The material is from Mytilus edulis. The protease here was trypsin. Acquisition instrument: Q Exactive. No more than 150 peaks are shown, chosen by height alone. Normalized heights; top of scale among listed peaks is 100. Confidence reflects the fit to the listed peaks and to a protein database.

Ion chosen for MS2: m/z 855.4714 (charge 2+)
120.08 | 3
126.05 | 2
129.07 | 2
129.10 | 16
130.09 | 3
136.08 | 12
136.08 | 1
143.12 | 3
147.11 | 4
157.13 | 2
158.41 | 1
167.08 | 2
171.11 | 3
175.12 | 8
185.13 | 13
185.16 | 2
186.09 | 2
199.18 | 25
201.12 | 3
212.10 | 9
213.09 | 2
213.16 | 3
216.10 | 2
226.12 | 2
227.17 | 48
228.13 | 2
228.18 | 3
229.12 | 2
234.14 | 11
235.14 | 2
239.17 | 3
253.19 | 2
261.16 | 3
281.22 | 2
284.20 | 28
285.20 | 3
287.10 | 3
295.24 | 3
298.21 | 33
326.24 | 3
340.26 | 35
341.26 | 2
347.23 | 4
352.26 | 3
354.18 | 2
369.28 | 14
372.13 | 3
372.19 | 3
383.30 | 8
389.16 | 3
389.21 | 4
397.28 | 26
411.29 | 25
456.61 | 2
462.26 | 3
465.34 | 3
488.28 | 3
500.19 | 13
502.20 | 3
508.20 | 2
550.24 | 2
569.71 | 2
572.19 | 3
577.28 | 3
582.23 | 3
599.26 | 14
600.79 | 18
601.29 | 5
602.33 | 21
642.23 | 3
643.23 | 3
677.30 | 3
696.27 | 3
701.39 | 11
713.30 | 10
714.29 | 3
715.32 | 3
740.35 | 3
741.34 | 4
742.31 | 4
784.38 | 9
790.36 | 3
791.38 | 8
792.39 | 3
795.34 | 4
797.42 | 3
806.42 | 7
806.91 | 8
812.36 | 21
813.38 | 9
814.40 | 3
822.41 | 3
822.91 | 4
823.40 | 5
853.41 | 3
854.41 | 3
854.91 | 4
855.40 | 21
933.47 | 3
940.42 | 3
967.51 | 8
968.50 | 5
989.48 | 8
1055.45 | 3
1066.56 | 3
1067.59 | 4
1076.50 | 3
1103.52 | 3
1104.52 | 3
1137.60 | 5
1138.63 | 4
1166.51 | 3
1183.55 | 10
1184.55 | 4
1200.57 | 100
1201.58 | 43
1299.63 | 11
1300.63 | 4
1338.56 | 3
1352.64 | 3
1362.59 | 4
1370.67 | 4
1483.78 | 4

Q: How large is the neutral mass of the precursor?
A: It comes to 1708.928 Da, via (m/z − 1.00728) × 2.

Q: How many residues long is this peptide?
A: The peptide is 15 residues long.

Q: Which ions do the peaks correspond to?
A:
m/z 147.11: y1
m/z 261.16: y2
m/z 389.21: y3
m/z 488.28: y4
m/z 602.33: y5
m/z 701.39: y6
m/z 989.48: y8
m/z 1103.52: y9
m/z 1200.57: y10
m/z 600.79: y10²⁺
m/z 1299.63: y11
m/z 1370.67: y12
m/z 1483.78: y13
m/z 227.17: b2
m/z 340.26: b3
m/z 411.29: b4
m/z 129.10: y1-H2O
m/z 130.09: y1-NH3
m/z 372.19: y3-NH3
m/z 1183.55: y10-NH3
m/z 199.18: a2
m/z 383.30: a4
m/z 143.12: AV-CO internal
m/z 157.13: LA-CO internal
m/z 171.11: AV internal
m/z 185.13: LA internal
m/z 212.10: PN internal
m/z 228.13: QV internal
m/z 284.20: LAV internal
m/z 298.21: LLA internal
m/z 372.13: PNC[Carbamidomethyl] internal
m/z 397.28: LLAV internal
m/z 500.19: PNC[Carbamidomethyl]Q internal
m/z 502.20: NC[Carbamidomethyl]QV internal
m/z 599.26: PNC[Carbamidomethyl]QV internal
m/z 713.30: PNC[Carbamidomethyl]QVN internal
m/z 228.18: b2 iso1
m/z 285.20: LAV internal iso1
m/z 341.26: b3 iso1
m/z 1104.52: y9 iso1
m/z 1184.55: y10-NH3 iso1
m/z 1201.58: y10 iso1
m/z 1300.63: y11 iso1

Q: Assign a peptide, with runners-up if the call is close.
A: ILLAVPNC[Carbamidomethyl]QVNVQNK, secure, 99%
Likely interfering peptide: DNGM[Oxidation]HAVIIYDDLSK (2+), giving y2 234.14, b3 287.10, y3 347.23, y5 577.28, b6 642.23